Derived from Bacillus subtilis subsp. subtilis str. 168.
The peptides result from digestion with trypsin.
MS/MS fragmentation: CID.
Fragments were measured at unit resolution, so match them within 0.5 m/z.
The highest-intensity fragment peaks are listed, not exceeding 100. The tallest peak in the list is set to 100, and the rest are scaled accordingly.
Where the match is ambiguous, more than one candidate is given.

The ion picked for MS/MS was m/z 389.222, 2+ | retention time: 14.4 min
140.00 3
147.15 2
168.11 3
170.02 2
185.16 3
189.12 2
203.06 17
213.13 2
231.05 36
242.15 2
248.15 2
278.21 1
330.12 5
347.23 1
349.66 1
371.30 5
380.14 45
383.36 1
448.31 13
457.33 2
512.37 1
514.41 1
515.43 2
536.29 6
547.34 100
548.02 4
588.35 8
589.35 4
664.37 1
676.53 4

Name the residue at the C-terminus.
Lysine, written K.

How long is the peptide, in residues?
The peptide has 7 residues.

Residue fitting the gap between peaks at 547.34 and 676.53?
Delta = 129.19; match: glutamate (E) (residue mass 129.04).

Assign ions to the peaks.
147.15 -> y1; 248.15 -> y2; 347.23 -> y3; 448.31 -> y4; 547.34 -> y5; 676.53 -> y6; 231.05 -> b2; 330.12 -> b3; 203.06 -> a2; 380.14 -> precursor-H2O++

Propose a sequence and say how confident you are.
TEVTVTK
Estimated confidence: 99%

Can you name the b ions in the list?
b2 and b3.

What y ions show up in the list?
y1, y2, y3, y4, y5 and y6.

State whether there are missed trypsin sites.
No missed cleavages.

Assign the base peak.
m/z: 547.34 | Ion: y5 | Description: the last 5 residues (VTVTK), charge 1+